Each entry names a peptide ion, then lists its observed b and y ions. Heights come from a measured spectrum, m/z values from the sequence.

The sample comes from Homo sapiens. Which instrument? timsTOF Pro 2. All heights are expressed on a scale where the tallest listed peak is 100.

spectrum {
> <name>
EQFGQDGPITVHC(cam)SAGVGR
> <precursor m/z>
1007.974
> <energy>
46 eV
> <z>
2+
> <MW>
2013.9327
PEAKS
388.230 (60%) "y4"
459.267 (54%) "y5"
546.299 (67%) "y6"
706.330 (50%) "y7"
843.389 (81%) "y8"
942.457 (100%) "y9"
972.442 (40%) "b9"
1043.505 (31%) "y10"
1172.558 (35%) "b11"
1253.642 (57%) "y12"
1310.663 (57%) "y13"
}

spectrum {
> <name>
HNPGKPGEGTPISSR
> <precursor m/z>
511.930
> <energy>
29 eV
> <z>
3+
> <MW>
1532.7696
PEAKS
280.164 (68%) "y5++"
349.183 (68%) "y3"
406.183 (49%) "b4"
462.267 (46%) "y4"
488.236 (65%) "b10++"
500.757 (63%) "y10++"
559.320 (56%) "y5"
593.304 (14%) "b12++"
641.841 (4%) "y13++"
660.367 (37%) "y6"
698.863 (49%) "y14++"
717.389 (42%) "y7"
817.395 (30%) "b8"
846.432 (78%) "y8"
903.453 (17%) "y9"
975.464 (25%) "b10"
1000.506 (100%) "y10"
1128.601 (31%) "y11"
1185.601 (41%) "b12"
}

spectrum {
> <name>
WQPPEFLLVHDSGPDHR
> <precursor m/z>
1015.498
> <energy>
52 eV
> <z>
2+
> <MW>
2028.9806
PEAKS
312.178 (98%) "y2"
524.258 (100%) "y4"
581.279 (80%) "y5"
668.311 (77%) "y6"
783.338 (50%) "y7"
920.397 (56%) "y8"
1019.465 (64%) "y9"
1110.598 (84%) "b9"
1132.549 (64%) "y10"
1245.633 (64%) "y11"
}

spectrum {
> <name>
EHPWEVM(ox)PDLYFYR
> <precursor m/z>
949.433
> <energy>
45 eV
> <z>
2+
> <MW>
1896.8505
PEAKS
485.251 (66%) "y3"
679.283 (58%) "b5"
761.398 (53%) "y5"
778.352 (81%) "b6"
925.387 (51%) "b7"
973.478 (100%) "y7"
1120.513 (33%) "y8"
1219.582 (53%) "y9"
1348.624 (25%) "y10"
1534.703 (17%) "y11"
1631.756 (22%) "y12"
}

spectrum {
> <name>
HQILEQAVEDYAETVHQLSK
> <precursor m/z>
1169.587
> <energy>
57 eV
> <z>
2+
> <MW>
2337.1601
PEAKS
266.125 (45%) "b2"
347.229 (42%) "y3"
379.209 (53%) "b3"
475.287 (43%) "y4"
492.293 (90%) "b4"
612.346 (100%) "y5"
621.336 (53%) "b5"
711.415 (47%) "y6"
749.394 (51%) "b6"
812.462 (35%) "y7"
820.431 (35%) "b7"
919.500 (47%) "b8"
1012.542 (31%) "y9"
1048.542 (15%) "b9"
1163.569 (16%) "b10"
1326.632 (27%) "b11"
1589.781 (70%) "y14"
}

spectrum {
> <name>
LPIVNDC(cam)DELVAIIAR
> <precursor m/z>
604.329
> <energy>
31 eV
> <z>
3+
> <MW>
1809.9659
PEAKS
359.240 (59%) "y3"
423.297 (44%) "b4"
537.340 (62%) "b5"
543.361 (32%) "y5"
642.430 (83%) "y6"
652.366 (34%) "b6"
755.514 (51%) "y7"
884.556 (100%) "y8"
1056.467 (20%) "b9"
1169.551 (28%) "b10"
}

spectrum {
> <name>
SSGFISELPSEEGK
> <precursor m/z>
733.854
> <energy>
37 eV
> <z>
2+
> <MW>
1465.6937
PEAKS
379.161 (25%) "b4"
549.251 (56%) "y5"
646.304 (100%) "y6"
759.388 (75%) "y7"
888.431 (82%) "y8"
975.463 (54%) "y9"
1088.547 (48%) "y10"
}

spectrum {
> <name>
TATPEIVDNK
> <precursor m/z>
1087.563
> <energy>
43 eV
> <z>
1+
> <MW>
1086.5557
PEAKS
475.251 (59%) "y4"
500.235 (88%) "b5"
613.319 (39%) "b6"
814.430 (100%) "y7"
827.415 (91%) "b8"
}

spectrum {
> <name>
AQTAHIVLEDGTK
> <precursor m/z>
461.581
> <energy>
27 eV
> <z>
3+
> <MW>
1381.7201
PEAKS
420.209 (69%) "y4"
437.748 (100%) "y8++"
509.247 (73%) "b5"
549.251 (100%) "y5"
592.320 (58%) "y11++"
618.815 (66%) "b12++"
721.399 (65%) "b7"
761.404 (40%) "y7"
874.488 (16%) "y8"
}

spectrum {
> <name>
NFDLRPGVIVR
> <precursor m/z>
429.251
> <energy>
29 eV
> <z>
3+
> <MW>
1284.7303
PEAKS
274.187 (35%) "y2"
377.146 (28%) "b3"
387.271 (29%) "y3"
398.761 (33%) "y7++"
455.303 (62%) "y8++"
486.340 (39%) "y4"
512.817 (54%) "y9++"
543.361 (71%) "y5"
586.351 (48%) "y10++"
640.414 (100%) "y6"
}

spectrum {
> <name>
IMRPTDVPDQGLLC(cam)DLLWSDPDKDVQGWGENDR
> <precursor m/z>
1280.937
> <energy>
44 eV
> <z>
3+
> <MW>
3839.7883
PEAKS
590.253 (73%) "y5"
605.798 (100%) "b11++"
714.360 (25%) "b6"
969.495 (71%) "b17++"
1025.508 (12%) "b9"
1060.481 (52%) "y9"
1175.508 (30%) "y10"
}

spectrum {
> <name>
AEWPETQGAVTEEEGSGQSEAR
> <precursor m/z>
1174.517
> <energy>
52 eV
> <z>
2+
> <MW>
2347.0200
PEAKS
387.166 (100%) "b3"
462.231 (35%) "y4"
613.262 (86%) "b5"
647.311 (75%) "y6"
714.309 (39%) "b6"
734.343 (40%) "y7"
791.364 (49%) "y8"
842.368 (69%) "b7"
899.389 (8%) "b8"
920.407 (48%) "y9"
970.427 (46%) "b9"
1049.449 (67%) "y10"
1069.495 (58%) "b10"
1170.543 (56%) "b11"
1178.492 (43%) "y11"
1279.540 (65%) "y12"
1378.608 (77%) "y13"
1449.645 (43%) "y14"
}

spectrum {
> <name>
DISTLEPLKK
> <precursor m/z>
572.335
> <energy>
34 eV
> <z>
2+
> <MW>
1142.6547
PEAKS
229.118 (20%) "b2"
275.208 (12%) "y2"
316.150 (30%) "b3"
388.292 (18%) "y3"
417.198 (10%) "b4"
485.345 (92%) "y4"
614.387 (66%) "y5"
659.325 (8%) "b6"
727.471 (32%) "y6"
828.519 (54%) "y7"
869.461 (16%) "b8"
915.551 (100%) "y8"
1028.635 (7%) "y9"
}

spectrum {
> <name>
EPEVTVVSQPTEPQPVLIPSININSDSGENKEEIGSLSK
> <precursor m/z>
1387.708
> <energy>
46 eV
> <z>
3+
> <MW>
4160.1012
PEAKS
655.330 (100%) "b6"
689.346 (76%) "y13++"
754.398 (72%) "b7"
841.430 (52%) "b8"
969.489 (44%) "b9"
1109.545 (67%) "y21++"
1166.087 (63%) "y22++"
}